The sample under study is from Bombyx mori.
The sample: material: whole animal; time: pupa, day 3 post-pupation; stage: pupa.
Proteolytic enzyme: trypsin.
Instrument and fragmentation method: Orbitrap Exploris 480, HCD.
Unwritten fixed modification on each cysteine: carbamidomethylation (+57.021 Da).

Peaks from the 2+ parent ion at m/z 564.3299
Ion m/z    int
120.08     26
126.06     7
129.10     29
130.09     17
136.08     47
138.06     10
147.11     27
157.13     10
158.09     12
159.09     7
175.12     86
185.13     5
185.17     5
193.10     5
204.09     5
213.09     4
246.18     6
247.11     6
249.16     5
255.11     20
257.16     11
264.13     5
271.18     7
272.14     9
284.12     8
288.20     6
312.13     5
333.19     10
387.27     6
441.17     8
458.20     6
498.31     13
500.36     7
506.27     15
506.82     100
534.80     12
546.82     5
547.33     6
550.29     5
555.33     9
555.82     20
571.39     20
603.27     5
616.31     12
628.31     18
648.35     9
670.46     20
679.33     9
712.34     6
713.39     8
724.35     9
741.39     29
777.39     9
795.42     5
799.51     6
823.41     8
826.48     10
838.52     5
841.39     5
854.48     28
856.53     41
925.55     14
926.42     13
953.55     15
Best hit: DRGEVAILVR
Probability: 0.99
Next best: none close
Chemical formula: C48H86N16O15 | Error: -0.5 ppm | Share of listed intensity explained: 55% | Bond coverage: 9 of 9 | Protein match: TSP C-terminal domain-containing protein (A0A8R2R0G2) | Protein positions: 42-51 | Precursor neutral mass: 1126.645 Da | Stretches of unproven order: none
Annotated peaks: int AI-CO 157.13, y1-NH3 158.09, y1 175.12, int AI 185.13, b2-NH3 255.11, y2-NH3 257.16, b2 272.14, b3-NH3 312.13, y3 387.27, b4-NH3 441.17, b4 458.20, y9-NH3^2+ 498.31, y4 500.36, y9^2+ 506.82, y5 571.39, b6 628.31, y6 670.46, b7 741.39, y7 799.51, a8 826.48, y8-H2O 838.52, b8 854.48, y8 856.53, a9 925.55, b9 953.55